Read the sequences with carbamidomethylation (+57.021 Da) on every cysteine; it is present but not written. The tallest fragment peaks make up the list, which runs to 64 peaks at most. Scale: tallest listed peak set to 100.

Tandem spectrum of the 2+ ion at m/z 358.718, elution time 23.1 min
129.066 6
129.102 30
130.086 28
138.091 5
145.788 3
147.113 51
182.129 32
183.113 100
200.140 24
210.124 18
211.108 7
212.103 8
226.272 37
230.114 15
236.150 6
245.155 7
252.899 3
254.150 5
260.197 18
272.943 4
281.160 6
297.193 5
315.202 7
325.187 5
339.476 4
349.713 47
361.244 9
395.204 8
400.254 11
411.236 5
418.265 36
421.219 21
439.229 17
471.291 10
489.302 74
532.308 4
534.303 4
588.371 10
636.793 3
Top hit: QVAGTLK (99%)
Theoretical neutral mass: 715.4228 Da | Intensity explained: 63% | Cleavages seen: 6 of 6 | Neutral mass: 715.421 Da
Fragment ions:
129.066 6 AG internal
129.102 30 y(1)-H2O
130.086 28 y(1)-NH3
138.091 5 ?
145.788 3 ?
147.113 51 y(1)
182.129 32 ?
183.113 100 ?
200.140 24 a(2)
210.124 18 b(2)-H2O
211.108 7 b(2)-NH3
212.103 8 AGT-H2O internal
226.272 37 ?
230.114 15 AGT internal
236.150 6 y(5)-H2O++
245.155 7 y(5)++
252.899 3 ?
254.150 5 ?
260.197 18 y(2)
272.943 4 ?
281.160 6 b(3)-H2O
297.193 5 ?
315.202 7 ?
325.187 5 ?
339.476 4 ?
349.713 47 precursor-H2O++
361.244 9 y(3)
395.204 8 ?
400.254 11 y(4)-H2O
411.236 5 ?
418.265 36 y(4)
421.219 21 ?
439.229 17 b(5)-H2O
471.291 10 y(5)-H2O
489.302 74 y(5)
532.308 4 ?
534.303 4 ?
588.371 10 y(6)
636.793 3 ?

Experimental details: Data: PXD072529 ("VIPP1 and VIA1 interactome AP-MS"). The study's record names Synechocystis sp. PCC 6803 and Chlamydomonas reinhardtii. Sample details: extract: co-immunoprecipitation eluate, in-gel trypsin digest. Peptides were generated by digestion with trypsin. Fragmented by HCD.